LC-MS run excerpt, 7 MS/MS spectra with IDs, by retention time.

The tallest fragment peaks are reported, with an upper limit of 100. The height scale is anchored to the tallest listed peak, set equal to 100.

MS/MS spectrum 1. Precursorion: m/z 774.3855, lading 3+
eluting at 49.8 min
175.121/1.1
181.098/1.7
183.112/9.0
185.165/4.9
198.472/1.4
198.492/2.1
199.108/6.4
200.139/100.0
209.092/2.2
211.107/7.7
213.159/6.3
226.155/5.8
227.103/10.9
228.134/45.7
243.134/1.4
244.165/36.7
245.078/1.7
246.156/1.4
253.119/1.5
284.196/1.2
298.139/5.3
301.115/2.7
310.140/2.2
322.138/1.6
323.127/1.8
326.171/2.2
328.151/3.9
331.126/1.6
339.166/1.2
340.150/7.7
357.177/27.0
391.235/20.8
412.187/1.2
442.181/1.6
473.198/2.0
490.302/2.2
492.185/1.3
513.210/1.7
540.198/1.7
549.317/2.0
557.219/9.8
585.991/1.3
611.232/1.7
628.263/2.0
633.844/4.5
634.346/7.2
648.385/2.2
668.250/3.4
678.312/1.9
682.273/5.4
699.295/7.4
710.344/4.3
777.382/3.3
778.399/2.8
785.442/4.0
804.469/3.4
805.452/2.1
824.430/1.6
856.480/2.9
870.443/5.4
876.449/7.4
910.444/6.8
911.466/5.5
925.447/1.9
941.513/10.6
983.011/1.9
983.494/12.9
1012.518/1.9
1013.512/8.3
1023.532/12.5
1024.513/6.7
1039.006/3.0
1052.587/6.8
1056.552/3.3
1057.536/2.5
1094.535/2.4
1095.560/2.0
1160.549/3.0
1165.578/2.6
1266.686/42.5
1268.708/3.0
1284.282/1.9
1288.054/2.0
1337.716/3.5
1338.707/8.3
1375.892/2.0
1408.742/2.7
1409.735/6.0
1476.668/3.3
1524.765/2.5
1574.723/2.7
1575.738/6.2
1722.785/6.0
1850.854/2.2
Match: NIEPETNDAAPIDHSQVVFPK
Confidence: 99%
Monoisotopic mass: 2320.1335 Da
Mass error: +0.5 ppm
Observed mass: 2320.135 Da
Marked peaks: 244.165 is y2+; 391.235 is y3+; 490.302 is y4+; 804.469 is y7+; 941.513 is y8+; 1056.552 is y9+; 1266.686 is y11+; 633.844 is y11++; 1337.716 is y12+; 1408.742 is y13+; 228.134 is b2+; 357.177 is b3+; 226.155 is y2-H2O+; 925.447 is y17-H2O++; 1039.006 is y19-NH3++; 211.107 is b2-NH3+; 339.166 is b3-H2O+; 340.150 is b3-NH3+; 200.139 is a2+; 199.108 is internal EP-CO; 209.092 is internal EP-H2O; 227.103 is internal EP; 243.134 is internal IE; 301.115 is internal NDA; 310.140 is internal PET-H2O; 326.171 is internal PID; 328.151 is internal PET; 331.126 is internal TND; 557.219 is internal PETND

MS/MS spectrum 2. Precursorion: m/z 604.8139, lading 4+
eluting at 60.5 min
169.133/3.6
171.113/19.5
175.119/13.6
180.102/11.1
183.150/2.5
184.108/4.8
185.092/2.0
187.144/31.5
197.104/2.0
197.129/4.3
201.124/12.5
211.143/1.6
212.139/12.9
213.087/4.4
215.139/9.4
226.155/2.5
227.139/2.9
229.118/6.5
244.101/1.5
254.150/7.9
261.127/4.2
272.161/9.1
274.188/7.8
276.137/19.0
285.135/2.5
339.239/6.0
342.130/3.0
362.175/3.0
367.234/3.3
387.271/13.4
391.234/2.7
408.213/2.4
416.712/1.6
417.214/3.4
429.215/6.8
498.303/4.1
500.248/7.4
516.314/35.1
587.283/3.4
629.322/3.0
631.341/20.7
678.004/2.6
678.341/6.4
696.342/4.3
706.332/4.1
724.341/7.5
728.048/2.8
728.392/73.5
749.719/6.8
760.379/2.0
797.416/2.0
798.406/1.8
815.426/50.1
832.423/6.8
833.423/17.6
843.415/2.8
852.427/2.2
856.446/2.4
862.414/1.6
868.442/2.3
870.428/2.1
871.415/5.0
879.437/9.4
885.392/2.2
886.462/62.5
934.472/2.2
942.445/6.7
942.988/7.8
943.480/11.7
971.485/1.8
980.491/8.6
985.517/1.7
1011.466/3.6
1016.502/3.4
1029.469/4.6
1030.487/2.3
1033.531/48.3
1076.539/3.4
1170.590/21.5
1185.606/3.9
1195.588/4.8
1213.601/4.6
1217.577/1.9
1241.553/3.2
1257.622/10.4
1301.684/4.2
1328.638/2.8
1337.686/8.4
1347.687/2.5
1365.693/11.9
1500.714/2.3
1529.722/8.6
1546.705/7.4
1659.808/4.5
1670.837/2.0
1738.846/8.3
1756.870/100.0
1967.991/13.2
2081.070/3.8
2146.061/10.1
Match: GLTLM(+15.99)KPLW(+31.99)ASHFASPDELVR
Confidence: 85%
Monoisotopic mass: 2415.2257 Da
Mass error: +0.3 ppm
Observed mass: 2415.226 Da
Marked peaks: 175.119 is y1+; 274.188 is y2+; 387.271 is y3+; 516.314 is y4+; 631.341 is y5+; 728.392 is y6+; 815.426 is y7+; 408.213 is y7++; 886.462 is y8+; 1033.531 is y9+; 1170.590 is y10+; 1257.622 is y11+; 1659.808 is y14+; 1756.870 is y15+; 942.988 is y16++; 1016.502 is y17++; 678.004 is y17+++; 171.113 is b2+; 272.161 is b3+; 498.303 is y4-H2O+; 797.416 is y7-H2O+; 798.406 is y7-NH3+; 1738.846 is y15-H2O+; 870.428 is y15-NH3++; 934.472 is y16-NH3++; 1967.991 is y17-CH4SO+; 2081.070 is y18-CH4SO+; 254.150 is b3-H2O+; 367.234 is b4-H2O+; 1365.693 is b12-H2O+; 1670.837 is b15-H2O+; 183.150 is internal PL-CO; 185.092 is internal SP; 187.144 is internal LT-CO; 197.129 is internal LT-H2O; 211.143 is internal PL; 213.087 is internal PD; 215.139 is internal LT; 226.155 is internal KP; 261.127 is internal LM(+15.99); 276.137 is internal M(+15.99)K; 285.135 is internal HF; 339.239 is internal KPL; 342.130 is internal PDE; 362.175 is internal TLM(+15.99); 429.215 is internal PLW(+31.99); 500.248 is internal PLW(+31.99)A; 587.283 is internal PLW(+31.99)AS; 724.341 is internal PLW(+31.99)ASH

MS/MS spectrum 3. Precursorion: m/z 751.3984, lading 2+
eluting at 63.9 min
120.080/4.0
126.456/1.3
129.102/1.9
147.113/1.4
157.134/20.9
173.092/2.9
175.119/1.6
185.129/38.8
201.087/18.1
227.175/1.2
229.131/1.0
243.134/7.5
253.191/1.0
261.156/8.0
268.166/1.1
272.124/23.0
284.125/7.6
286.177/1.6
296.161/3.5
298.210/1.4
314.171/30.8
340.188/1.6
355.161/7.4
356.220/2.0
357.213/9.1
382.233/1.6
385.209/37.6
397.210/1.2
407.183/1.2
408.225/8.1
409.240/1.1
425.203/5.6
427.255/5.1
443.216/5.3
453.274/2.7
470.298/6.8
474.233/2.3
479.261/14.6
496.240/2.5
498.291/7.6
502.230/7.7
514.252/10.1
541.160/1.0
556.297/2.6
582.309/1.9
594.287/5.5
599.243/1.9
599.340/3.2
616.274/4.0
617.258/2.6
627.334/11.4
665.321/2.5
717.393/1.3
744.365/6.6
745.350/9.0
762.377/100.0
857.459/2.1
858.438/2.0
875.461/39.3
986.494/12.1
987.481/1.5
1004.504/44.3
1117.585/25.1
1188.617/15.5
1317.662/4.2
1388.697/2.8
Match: IAEAIELPADAFNK
Confidence: 99%
Monoisotopic mass: 1500.7824 Da
Mass error: -0.1 ppm
Observed mass: 1500.782 Da
Marked peaks: 147.113 is y1+; 261.156 is y2+; 408.225 is y3+; 479.261 is y4+; 594.287 is y5+; 665.321 is y6+; 762.377 is y7+; 875.461 is y8+; 1004.504 is y9+; 1117.585 is y10+; 1188.617 is y11+; 1317.662 is y12+; 1388.697 is y13+; 185.129 is b2+; 314.171 is b3+; 385.209 is b4+; 498.291 is b5+; 627.334 is b6+; 129.102 is y1-H2O+; 744.365 is y7-H2O+; 745.350 is y7-NH3+; 857.459 is y8-H2O+; 858.438 is y8-NH3+; 986.494 is y9-H2O+; 987.481 is y9-NH3+; 296.161 is b3-H2O+; 157.134 is a2+; 286.177 is a3+; 357.213 is a4+; 470.298 is a5+; 599.340 is a6+; 173.092 is internal AE-CO; 201.087 is internal AE; 243.134 is internal IE; 272.124 is internal AEA; 284.125 is internal PAD; 340.188 is internal ELP; 355.161 is internal PADA; 356.220 is internal IEL; 397.210 is internal LPAD; 427.255 is internal AIEL; 443.216 is internal EAIE; 453.274 is internal IELP; 502.230 is internal PADAF; 616.274 is internal PADAFN; 120.080 is Imm-F

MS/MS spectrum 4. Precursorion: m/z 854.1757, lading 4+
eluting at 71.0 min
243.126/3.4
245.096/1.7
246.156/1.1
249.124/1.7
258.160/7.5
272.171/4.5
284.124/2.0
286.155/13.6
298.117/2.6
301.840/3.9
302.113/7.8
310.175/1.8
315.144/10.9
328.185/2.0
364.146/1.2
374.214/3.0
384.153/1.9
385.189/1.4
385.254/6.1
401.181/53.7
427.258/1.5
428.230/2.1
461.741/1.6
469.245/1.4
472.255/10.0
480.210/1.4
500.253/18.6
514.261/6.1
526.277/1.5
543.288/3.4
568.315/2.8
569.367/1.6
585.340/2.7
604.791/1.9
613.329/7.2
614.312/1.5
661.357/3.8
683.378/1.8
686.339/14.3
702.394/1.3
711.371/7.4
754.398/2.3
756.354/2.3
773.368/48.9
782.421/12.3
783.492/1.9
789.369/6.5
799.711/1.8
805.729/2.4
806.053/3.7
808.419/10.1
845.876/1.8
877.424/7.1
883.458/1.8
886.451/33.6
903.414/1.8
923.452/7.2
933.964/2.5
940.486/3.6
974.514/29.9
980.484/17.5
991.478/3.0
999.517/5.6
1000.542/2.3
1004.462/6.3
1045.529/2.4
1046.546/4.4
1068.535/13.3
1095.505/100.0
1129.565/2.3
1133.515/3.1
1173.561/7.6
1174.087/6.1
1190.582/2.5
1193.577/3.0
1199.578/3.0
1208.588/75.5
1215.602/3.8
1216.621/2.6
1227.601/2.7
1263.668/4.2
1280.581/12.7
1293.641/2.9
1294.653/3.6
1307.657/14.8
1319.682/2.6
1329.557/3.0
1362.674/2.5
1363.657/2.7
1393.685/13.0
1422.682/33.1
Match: RTPSTPAATGQPLTHYHSFFSELLSWNNPR at M+1
Confidence: 90%
Monoisotopic mass: 3411.6749 Da
Observed mass: 3412.674 Da (M+1 peak)
Marked peaks: 272.171 is y2+; 500.253 is y4+; 686.339 is y5+; 773.368 is y6+; 886.451 is y7+; 1215.602 is y10+; 1362.674 is y11+; 258.160 is b2+; 543.288 is b5+; 711.371 is b7+; 782.421 is b8+; 883.458 is b9+; 940.486 is b10+; 1068.535 is b11+; 756.354 is y6-NH3+; 923.452 is b10-NH3+; 461.741 is b10-H2O++; 683.378 is a7+

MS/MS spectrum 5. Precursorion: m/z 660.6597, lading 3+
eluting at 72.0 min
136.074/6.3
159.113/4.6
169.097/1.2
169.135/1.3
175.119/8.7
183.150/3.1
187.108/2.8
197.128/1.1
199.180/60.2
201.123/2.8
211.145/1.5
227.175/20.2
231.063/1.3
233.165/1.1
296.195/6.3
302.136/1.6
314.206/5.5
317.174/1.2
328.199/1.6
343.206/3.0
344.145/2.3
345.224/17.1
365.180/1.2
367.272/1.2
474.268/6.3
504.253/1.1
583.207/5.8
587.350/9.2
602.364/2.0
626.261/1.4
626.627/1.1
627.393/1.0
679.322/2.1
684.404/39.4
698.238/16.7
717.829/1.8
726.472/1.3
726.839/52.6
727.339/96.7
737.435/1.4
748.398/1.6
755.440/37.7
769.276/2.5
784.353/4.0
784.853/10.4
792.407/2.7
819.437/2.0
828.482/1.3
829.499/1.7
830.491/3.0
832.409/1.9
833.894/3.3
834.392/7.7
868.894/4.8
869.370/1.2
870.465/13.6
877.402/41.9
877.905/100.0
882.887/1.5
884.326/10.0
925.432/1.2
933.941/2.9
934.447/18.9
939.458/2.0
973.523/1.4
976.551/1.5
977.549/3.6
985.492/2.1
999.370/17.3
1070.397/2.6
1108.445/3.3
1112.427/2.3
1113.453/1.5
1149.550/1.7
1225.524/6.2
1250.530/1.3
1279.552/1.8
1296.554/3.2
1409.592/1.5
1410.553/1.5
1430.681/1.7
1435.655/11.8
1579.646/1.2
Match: LLSVDPANYDDAPLEGIR, carrying a sodium ion in place of a proton (+21.982 Da) at an undetermined site
Confidence: 90%
Observed mass: 1978.957 Da
Marked peaks: 175.119 is y1+; 345.224 is y3+; 474.268 is y4+; 587.350 is y5+; 684.404 is y6+; 755.440 is y7+; 870.465 is y8+; 985.492 is y9+; 1430.681 is y13+; 784.353 is y14++; 833.894 is y15++; 877.402 is y16++; 933.941 is y17++; 227.175 is b2+; 314.206 is b3+; 832.409 is b8+; 1225.524 is b11+; 1296.554 is b12+; 328.199 is y3-NH3+; 737.435 is y7-H2O+; 868.894 is y16-NH3++; 925.432 is y17-NH3++; 296.195 is b3-H2O+; 1279.552 is b12-NH3+; 199.180 is a2+; 159.113 is internal SV-CO; 169.097 is internal PA; 183.150 is internal PL-CO; 187.108 is internal SV; 201.123 is internal LS; 211.145 is internal PL; 231.063 is internal DD; 136.074 is Imm-Y

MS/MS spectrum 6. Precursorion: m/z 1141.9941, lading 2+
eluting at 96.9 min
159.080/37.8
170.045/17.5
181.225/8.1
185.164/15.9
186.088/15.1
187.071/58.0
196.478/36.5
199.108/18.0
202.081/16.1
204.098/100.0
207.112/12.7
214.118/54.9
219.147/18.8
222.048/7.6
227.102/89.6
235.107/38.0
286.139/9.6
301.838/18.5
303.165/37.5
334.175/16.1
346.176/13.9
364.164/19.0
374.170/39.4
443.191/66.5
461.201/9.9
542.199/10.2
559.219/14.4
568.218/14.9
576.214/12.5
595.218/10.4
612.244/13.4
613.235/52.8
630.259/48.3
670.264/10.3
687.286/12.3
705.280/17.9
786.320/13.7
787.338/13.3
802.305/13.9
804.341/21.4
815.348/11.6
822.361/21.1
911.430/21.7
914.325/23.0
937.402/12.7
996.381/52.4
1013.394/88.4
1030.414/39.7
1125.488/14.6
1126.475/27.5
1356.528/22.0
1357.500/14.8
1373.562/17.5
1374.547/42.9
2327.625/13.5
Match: SNWGNAGDEVLDDPEFSFVNA
Confidence: 90%
Monoisotopic mass: 2281.9764 Da
Mass error: -1.2 ppm
Observed mass: 2281.974 Da
Marked peaks: 204.098 is y2+; 303.165 is y3+; 202.081 is b2+; 559.219 is b5+; 630.259 is b6+; 687.286 is b7+; 802.305 is b8+; 1030.414 is b10+; 1373.562 is b13+; 186.088 is y2-H2O+; 187.071 is y2-NH3+; 286.139 is y3-NH3+; 542.199 is b5-NH3+; 612.244 is b6-H2O+; 613.235 is b6-NH3+; 670.264 is b7-NH3+; 914.325 is b9-NH3+; 1013.394 is b10-NH3+; 1125.488 is b11-H2O+; 1126.475 is b11-NH3+; 1356.528 is b13-NH3+; 199.108 is internal PE-CO; 207.112 is internal FS-CO; 214.118 is internal VN; 227.102 is internal PE; 235.107 is internal FS; 334.175 is internal SFV; 374.170 is internal PEF; 461.201 is internal PEFS

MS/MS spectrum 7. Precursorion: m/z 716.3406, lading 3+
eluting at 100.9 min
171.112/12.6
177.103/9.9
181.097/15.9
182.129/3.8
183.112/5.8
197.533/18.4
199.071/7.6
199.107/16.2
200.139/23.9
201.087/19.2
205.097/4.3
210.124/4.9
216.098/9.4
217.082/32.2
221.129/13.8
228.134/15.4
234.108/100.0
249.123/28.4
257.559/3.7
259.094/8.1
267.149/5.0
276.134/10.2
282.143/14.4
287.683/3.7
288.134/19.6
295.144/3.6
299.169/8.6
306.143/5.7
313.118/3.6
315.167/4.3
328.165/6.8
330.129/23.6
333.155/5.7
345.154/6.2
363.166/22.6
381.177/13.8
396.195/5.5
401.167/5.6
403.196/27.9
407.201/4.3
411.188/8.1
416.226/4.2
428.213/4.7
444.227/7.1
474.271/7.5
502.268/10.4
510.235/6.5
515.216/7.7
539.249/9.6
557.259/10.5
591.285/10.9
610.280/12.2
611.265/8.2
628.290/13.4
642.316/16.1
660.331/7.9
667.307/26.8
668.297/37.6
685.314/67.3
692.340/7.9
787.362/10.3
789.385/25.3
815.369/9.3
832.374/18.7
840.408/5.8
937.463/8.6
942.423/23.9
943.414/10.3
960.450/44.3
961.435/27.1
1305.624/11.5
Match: QVAEEAGFQPTFGVGTFFTN
Confidence: 99%
Monoisotopic mass: 2146.0007 Da
Mass error: -0.4 ppm
Observed mass: 2146.000 Da
Marked peaks: 234.108 is y2+; 381.177 is y3+; 228.134 is b2+; 299.169 is b3+; 428.213 is b4+; 557.259 is b5+; 628.290 is b6+; 685.314 is b7+; 832.374 is b8+; 960.450 is b9+; 1305.624 is b12+; 216.098 is y2-H2O+; 217.082 is y2-NH3+; 363.166 is y3-H2O+; 510.235 is y4-H2O+; 210.124 is b2-H2O+; 282.143 is b3-NH3+; 411.188 is b4-NH3+; 539.249 is b5-H2O+; 610.280 is b6-H2O+; 611.265 is b6-NH3+; 667.307 is b7-H2O+; 668.297 is b7-NH3+; 815.369 is b8-NH3+; 942.423 is b9-H2O+; 943.414 is b9-NH3+; 200.139 is a2+; 171.112 is internal VA; 177.103 is internal GF-CO; 181.097 is internal PT-H2O; 199.107 is internal PT; 201.087 is internal AE; 205.097 is internal GF; 221.129 is internal TF-CO; 249.123 is internal TF; 259.094 is internal EE; 267.149 is internal FF-CO; 276.134 is internal FQ; 288.134 is internal TFG-H2O; 295.144 is internal FF; 306.143 is internal TFG; 315.167 is internal GVGT; 330.129 is internal AEE; 333.155 is internal GFQ; 401.167 is internal AEEA; 403.196 is internal PTFG; 502.268 is internal PTFGV

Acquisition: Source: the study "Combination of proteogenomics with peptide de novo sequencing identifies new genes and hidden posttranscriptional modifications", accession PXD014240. Sample: Sordaria macrospora. Mycelium ground in liquid nitrogen, buffer extraction, ethanol precipitation, trypsin or GluC digestion; fractionated peptides on Ultimate 3000 nanoLC with Q Exactive HF, or unfractionated on Orbitrap Fusion Lumos for label-free quantification and PRM; PEAKS searches. Experimental condition: strain: R19027 (wild type); genotype: wild type; genome: PRJNA391581; material: mycelium; time: 7 days; medium: BMM liquid medium; method: trypsin digestion, pH 8. Cleaved with trypsin.